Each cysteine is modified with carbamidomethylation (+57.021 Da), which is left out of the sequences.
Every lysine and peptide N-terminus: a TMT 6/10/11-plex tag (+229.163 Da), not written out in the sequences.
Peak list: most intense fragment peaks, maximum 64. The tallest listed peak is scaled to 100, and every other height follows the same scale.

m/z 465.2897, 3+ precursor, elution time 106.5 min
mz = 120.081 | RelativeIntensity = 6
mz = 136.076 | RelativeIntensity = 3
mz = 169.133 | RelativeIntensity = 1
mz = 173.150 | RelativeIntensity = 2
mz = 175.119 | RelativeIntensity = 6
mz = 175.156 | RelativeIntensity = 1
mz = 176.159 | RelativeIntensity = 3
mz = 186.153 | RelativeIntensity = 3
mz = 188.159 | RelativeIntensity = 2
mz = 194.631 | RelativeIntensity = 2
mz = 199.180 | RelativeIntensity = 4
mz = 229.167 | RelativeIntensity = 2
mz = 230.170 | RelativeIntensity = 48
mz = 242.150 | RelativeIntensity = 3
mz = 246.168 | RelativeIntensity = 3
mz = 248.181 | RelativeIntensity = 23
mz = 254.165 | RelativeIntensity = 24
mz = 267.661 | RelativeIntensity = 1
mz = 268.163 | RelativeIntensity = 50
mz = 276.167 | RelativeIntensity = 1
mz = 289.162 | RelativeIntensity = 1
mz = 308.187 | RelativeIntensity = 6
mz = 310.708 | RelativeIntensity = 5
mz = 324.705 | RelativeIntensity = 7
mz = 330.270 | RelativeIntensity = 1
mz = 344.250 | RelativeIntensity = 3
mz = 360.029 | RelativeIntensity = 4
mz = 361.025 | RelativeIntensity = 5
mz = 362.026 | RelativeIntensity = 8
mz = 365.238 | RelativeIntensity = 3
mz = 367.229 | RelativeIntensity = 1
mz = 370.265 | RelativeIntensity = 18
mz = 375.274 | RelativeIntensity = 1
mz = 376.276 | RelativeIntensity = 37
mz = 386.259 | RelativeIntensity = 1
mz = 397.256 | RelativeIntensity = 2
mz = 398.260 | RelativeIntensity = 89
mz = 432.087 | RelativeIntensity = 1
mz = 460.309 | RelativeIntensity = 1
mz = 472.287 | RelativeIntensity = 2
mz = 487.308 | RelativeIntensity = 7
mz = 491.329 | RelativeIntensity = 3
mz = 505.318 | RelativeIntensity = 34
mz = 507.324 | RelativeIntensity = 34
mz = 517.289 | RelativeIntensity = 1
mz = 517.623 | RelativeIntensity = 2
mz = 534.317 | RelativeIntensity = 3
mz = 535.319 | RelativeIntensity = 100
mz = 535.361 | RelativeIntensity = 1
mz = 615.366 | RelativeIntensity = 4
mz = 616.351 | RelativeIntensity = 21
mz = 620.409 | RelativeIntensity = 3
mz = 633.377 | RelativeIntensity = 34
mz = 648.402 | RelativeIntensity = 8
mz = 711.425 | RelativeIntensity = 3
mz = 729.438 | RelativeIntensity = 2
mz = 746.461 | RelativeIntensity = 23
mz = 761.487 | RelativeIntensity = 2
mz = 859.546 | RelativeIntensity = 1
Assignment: PAHILQEK
Confidence in the match: secure
Modifications: only the fixed ones
Calculated monoisotopic mass: 1392.8495 Da
Mass error: -1.6 ppm
Bonds covered: 6 of 7
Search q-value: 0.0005
Protein: Eukaryotic translation initiation factor 3 subunit A (EIF3A, Q14152)
Protein positions: 539-546
Peaks accounted for:
b3 535.319
b2 398.260
b3 2+ 268.163
intact tag 230.170
y1 376.276
y2 505.318
a3 507.324
y3 633.377
y4 746.461
y3-NH3 616.351
a2 370.265
b4 648.402
b4 2+ 324.705
y2-H2O 487.308
y3-H2O 2+ 308.187
y3-H2O 615.366
a4 620.409
internal LQ 242.150
y4-NH3 729.438
b5 761.487
y5 859.546

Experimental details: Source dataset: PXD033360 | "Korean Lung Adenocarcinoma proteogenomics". Derived from Homo sapiens. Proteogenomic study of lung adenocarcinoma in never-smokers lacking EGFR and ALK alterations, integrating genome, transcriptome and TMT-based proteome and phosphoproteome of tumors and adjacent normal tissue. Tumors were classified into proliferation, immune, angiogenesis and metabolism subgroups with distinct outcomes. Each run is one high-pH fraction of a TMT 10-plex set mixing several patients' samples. For digestion, trypsin was used. How were the spectra acquired? On Q Exactive, using HCD.